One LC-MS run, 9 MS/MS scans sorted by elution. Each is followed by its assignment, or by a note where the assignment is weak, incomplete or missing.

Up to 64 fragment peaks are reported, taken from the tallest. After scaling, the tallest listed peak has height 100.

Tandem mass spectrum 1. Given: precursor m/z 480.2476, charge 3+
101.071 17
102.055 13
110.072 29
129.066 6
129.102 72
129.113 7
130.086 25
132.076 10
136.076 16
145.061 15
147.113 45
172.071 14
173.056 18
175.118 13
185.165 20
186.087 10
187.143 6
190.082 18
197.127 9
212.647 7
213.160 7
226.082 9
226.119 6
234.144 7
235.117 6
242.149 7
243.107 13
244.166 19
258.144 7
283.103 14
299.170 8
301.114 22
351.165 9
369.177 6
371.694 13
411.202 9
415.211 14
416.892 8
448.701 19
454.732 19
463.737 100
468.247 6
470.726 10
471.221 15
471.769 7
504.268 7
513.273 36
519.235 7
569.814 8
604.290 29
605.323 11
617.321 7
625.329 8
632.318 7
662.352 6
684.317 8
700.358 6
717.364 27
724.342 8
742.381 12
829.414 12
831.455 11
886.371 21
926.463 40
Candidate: N[Deamidated]GQLVPSHSNKEK, 0.98
Share of listed intensity explained: 58%
Backbone bonds with an ion: 8 of 12
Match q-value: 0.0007
Stretches of unproven order: L4-V5, S9-E12
Ions assigned: 463.737 (y8^2) | 129.102 (y1-H2O) | 147.113 (y1) | 926.463 (y8) | 110.072 (imm. H) | 130.086 (y1-NH3) | 301.114 (b3) | 185.165 (internal LV-CO) | 454.732 (y8-H2O^2) | 173.056 (b2) | 101.071 (imm. Q) | 145.061 (a2) | 283.103 (b3-H2O) | 415.211 (y7^2) | 371.694 (y6^2) | 102.055 (imm. E) | 742.381 (y6) | 829.414 (y7) | 605.323 (y5) | 186.087 (internal GQ) | 197.127 (internal VP) | 569.814 (y10^2) | 299.170 (internal GQL) | 625.329 (y11-NH3^2) | 504.268 (y9-H2O^2) | 258.144 (y2-H2O) | 242.149 (internal QL) | 213.160 (internal LV) | 662.352 (y12^2)

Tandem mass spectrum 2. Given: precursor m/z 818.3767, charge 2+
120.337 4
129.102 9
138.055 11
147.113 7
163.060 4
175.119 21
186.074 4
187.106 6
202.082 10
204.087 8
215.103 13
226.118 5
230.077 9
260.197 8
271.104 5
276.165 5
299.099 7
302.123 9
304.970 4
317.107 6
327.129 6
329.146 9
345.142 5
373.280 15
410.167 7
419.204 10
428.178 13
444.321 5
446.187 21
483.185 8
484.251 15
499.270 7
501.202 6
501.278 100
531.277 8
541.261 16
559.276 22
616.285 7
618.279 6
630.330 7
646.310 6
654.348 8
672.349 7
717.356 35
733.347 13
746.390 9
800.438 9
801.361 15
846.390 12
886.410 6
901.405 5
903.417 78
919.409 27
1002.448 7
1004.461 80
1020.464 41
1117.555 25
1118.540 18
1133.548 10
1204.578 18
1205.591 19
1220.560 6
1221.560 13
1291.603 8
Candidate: unidentified

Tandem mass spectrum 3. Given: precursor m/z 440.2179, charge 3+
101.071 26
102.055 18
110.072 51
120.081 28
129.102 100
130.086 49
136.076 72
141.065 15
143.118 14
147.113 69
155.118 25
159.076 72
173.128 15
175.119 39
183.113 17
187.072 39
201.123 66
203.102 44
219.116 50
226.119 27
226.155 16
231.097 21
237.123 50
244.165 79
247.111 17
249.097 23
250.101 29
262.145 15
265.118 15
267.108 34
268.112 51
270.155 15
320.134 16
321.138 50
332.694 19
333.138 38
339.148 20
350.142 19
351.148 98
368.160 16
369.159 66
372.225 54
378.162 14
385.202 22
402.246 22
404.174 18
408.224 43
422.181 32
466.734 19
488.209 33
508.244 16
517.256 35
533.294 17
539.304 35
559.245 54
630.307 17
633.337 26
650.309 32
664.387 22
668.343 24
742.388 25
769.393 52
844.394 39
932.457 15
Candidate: DAVTYTEHAK[Formyl]R, 0.90
Share of listed intensity explained: 25%
Backbone bonds with an ion: 8 of 10
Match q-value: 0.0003
Stretches of unproven order: D1-A2, A9-K10
Ions assigned: 159.076 (a2) | 136.076 (imm. Y) | 769.393 (y6) | 110.072 (imm. H) | 175.119 (y1) | 187.072 (b2) | 517.256 (y8^2) | 539.304 (y4) | 668.343 (y5) | 385.202 (y6^2) | 402.246 (y3) | 466.734 (y7^2) | 102.055 (imm. E) | 508.244 (y8-H2O^2) | 270.155 (y4^2) | 932.457 (y7)

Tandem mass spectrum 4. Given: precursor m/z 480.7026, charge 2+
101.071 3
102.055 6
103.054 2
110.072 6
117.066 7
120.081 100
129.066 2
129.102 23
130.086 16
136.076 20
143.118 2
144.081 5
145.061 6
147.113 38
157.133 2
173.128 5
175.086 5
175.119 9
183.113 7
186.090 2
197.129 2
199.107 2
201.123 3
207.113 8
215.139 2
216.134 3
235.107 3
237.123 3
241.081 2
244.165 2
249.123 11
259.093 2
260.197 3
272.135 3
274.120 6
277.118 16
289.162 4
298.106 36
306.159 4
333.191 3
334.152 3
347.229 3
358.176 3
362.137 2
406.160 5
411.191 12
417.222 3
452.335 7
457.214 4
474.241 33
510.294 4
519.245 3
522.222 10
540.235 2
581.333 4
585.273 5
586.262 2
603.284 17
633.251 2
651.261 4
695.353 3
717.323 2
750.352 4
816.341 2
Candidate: GSFEELC[Trioxidation]K, 0.90
Share of listed intensity explained: 61%
Backbone bonds with an ion: 5 of 7
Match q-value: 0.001
Stretches of unproven order: G1-S2, F3-E4
Ions assigned: 120.081 (imm. F) | 147.113 (y1) | 298.106 (y2) | 129.102 (y1-H2O) | 130.086 (y1-NH3) | 277.118 (internal FE) | 411.191 (y3) | 249.123 (internal FE-CO) | 522.222 (y4-H2O) | 207.113 (internal SF-CO) | 117.066 (a2) | 274.120 (b3-H2O) | 102.055 (imm. E) | 145.061 (b2) | 406.160 (internal FEE) | 651.261 (y5-H2O) | 235.107 (internal SF) | 519.245 (internal FEEL) | 816.341 (y6) | 241.081 (internal EE-H2O) | 259.093 (internal EE) | 540.235 (y4)

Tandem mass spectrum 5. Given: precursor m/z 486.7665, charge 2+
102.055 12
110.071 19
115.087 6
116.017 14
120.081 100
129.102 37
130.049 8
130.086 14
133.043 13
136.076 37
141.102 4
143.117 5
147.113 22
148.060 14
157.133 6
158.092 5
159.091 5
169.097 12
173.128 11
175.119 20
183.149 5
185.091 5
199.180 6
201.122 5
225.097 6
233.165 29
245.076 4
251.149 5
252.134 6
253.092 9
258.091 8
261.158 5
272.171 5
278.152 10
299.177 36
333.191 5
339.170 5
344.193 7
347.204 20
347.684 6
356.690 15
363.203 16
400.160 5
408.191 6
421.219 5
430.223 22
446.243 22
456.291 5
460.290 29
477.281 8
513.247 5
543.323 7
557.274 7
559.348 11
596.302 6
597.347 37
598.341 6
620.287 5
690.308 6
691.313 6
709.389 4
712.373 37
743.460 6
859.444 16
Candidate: LFDHLTAR, 0.99
Share of listed intensity explained: 51%
Backbone bonds with an ion: 6 of 7
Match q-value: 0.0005
Stretches of unproven order: T6-A7
Ions assigned: 120.081 (imm. F) | 712.373 (y6) | 597.347 (y5) | 299.177 (y5^2) | 233.165 (a2) | 460.290 (y4) | 430.223 (y7^2) | 347.204 (y3) | 175.119 (y1) | 110.071 (imm. H) | 859.444 (y7) | 356.690 (y6^2) | 253.092 (internal DH) | 347.684 (y6-H2O^2) | 225.097 (internal DH-CO) | 421.219 (y7-H2O^2) | 158.092 (y1-NH3) | 513.247 (b4) | 251.149 (internal HL) | 400.160 (internal FDH) | 261.158 (b2)

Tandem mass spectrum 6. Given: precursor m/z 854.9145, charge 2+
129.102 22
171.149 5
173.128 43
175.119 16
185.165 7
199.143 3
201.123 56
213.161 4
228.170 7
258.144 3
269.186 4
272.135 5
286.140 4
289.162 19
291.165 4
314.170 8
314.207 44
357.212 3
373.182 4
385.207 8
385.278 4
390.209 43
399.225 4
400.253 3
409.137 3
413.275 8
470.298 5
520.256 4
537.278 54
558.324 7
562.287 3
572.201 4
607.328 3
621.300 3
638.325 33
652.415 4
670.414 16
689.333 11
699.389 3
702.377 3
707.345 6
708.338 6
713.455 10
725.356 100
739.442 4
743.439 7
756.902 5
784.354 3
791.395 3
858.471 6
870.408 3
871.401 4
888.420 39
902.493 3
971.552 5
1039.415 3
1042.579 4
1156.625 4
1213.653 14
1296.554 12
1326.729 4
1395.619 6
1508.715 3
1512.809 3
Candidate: TVLVKEC[Trioxidation]YSTFTNR, 0.90
Share of listed intensity explained: 77%
Backbone bonds with an ion: 11 of 13
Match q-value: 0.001
Stretches of unproven order: T1-V2, K5-E6
Ions assigned: 725.356 (y6) | 201.123 (b2) | 537.278 (y4) | 314.207 (b3) | 173.128 (a2) | 390.209 (y3) | 888.420 (y7) | 638.325 (y5) | 289.162 (y2) | 175.119 (y1) | 670.414 (b6) | 1296.554 (y10) | 413.275 (b4) | 228.170 (internal VK) | 185.165 (internal VL-CO) | 708.338 (y6-NH3) | 1395.619 (y11) | 707.345 (y6-H2O) | 470.298 (internal LVKE) | 272.135 (y2-NH3) | 572.201 (internal KEC[Trioxidation]Y) | 373.182 (y3-NH3) | 871.401 (y7-NH3) | 385.278 (a4) | 520.256 (y4-NH3) | 213.161 (internal VL) | 1039.415 (y8) | 258.144 (internal KE) | 357.212 (internal VKE) | 1508.715 (y12) | 870.408 (y7-H2O) | 409.137 (internal KEC[Trioxidation]) | 621.300 (y5-NH3)

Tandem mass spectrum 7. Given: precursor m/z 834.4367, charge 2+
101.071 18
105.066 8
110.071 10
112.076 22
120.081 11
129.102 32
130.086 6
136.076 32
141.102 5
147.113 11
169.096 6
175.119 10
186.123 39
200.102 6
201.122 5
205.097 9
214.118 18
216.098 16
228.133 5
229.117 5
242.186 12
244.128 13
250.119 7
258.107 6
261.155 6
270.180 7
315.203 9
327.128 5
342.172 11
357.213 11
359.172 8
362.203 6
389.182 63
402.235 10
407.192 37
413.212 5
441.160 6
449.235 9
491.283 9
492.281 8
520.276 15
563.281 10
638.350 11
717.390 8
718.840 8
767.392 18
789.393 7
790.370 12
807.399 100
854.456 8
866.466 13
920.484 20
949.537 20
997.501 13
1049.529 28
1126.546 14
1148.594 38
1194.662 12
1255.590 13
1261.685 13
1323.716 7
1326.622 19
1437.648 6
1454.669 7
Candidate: YSK[Formyl]IVEIPFNSTNK, 0.65; else [Formyl]-YSKIVEIPFNSTNK, 0.25
Ions assigned (best match): 807.399 (y7) | 389.182 (b3-H2O) | 1148.594 (y10) | 407.192 (b3) | 129.102 (y1-H2O) | 136.076 (imm. Y) | 1049.529 (y9) | 920.484 (y8) | 216.098 (internal TN) | 520.276 (b4) | 244.128 (y2-NH3) | 1261.685 (y11) | 790.370 (y7-NH3) | 242.186 (internal K[Formyl]I-CO) | 147.113 (y1) | 120.081 (imm. F) | 357.213 (internal SK[Formyl]I) | 563.281 (y5) | 449.235 (y4) | 492.281 (a4) | 359.172 (internal PFN) | 789.393 (y7-H2O) | 270.180 (internal K[Formyl]I) | 261.155 (y2) | 362.203 (y3) | 130.086 (y1-NH3) | 229.117 (internal VE) | 201.122 (internal VE-CO)

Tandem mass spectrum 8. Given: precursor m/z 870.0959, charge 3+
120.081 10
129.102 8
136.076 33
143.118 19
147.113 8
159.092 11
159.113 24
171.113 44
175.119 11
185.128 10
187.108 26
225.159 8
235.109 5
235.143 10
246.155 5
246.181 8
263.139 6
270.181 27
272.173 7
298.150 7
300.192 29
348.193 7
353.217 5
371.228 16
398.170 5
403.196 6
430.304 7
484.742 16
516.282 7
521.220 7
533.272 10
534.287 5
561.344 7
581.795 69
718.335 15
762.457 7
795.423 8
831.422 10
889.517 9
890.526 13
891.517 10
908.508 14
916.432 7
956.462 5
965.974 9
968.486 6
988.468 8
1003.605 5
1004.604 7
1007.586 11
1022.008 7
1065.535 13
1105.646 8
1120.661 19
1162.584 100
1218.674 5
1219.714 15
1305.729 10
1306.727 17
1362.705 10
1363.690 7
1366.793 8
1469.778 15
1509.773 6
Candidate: SVIAYYWSEFSIPPHLAEEVDR, 0.99
Share of listed intensity explained: 53%
Backbone bonds with an ion: 13 of 21
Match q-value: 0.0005
Stretches of unproven order: S1-V2, W7-E9, S11-I12, A17-D21
Ions assigned: 1162.584 (y10) | 581.795 (y10^2) | 136.076 (imm. Y) | 300.192 (b3) | 187.108 (b2) | 159.113 (a2) | 484.742 (y8^2) | 371.228 (b4) | 718.335 (y6) | 1065.535 (y9) | 159.092 (imm. W) | 175.119 (y1) | 1362.705 (y12) | 120.081 (imm. F) | 185.128 (internal IA) | 831.422 (y7) | 533.272 (y9^2) | 516.282 (b5-H2O) | 348.193 (internal IAY) | 968.486 (y8) | 1509.773 (y13) | 398.170 (internal AYY) | 956.462 (y16^2) | 353.217 (b4-H2O) | 534.287 (b5) | 235.109 (internal AY)

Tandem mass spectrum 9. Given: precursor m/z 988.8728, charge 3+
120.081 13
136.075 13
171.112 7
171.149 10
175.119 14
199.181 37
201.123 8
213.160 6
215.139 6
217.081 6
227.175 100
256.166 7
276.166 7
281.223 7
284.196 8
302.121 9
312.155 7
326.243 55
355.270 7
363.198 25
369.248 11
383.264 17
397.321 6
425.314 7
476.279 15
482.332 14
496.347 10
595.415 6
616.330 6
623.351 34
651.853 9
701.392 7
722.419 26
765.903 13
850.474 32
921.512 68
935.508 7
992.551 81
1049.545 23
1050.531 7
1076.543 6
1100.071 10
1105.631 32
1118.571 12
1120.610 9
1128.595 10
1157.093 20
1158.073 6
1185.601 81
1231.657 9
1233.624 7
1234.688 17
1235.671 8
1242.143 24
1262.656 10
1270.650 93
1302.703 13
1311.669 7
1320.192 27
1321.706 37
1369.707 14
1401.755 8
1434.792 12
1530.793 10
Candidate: ILVVGLGNTGGDIAVELSEIAAQVFLSTR, carrying a sodium ion in place of a proton (+21.982 Da) at an undetermined site, 0.90
Ions assigned: 227.175 (b2) | 1270.650 (y25^2) | 1185.601 (y23^2) | 992.551 (y9) | 921.512 (y8) | 326.243 (b3) | 1321.706 (y12) | 199.181 (a2) | 623.351 (y5) | 850.474 (y7) | 1105.631 (y10) | 1320.192 (y26^2) | 722.419 (y6) | 363.198 (y3) | 1242.143 (y24^2) | 1049.545 (y20^2) | 1157.093 (y22^2) | 1234.688 (y11) | 476.279 (y4) | 175.119 (y1) | 1369.707 (y27^2) | 482.332 (b5) | 1302.703 (b14) | 120.081 (imm. F) | 1434.792 (y13) | 1118.571 (b12) | 369.248 (internal LVVG) | 1100.071 (y21^2) | 1530.793 (b16) | 1231.657 (b13) | 1401.755 (b15) | 201.123 (internal LS) | 284.196 (internal IAV) | 256.166 (internal VVG) | 1311.669 (y26-NH3^2) | 425.314 (b4) | 1233.624 (y24-NH3^2) | 171.112 (internal GL) | 276.166 (y2) | 213.160 (internal LV) | 595.415 (b6) | 217.081 (internal SE)

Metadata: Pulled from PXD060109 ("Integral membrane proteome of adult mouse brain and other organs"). Organism: Mus musculus. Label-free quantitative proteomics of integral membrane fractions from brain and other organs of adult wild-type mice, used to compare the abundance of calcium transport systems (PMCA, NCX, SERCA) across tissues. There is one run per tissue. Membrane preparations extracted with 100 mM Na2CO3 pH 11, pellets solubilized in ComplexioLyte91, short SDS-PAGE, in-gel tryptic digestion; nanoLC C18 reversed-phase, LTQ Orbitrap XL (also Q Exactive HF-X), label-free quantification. Conditions of this sample: genotype: wild type; material: intestine; extract: integral membrane fraction (carbonate-extracted); time: adult. The digesting enzyme was trypsin.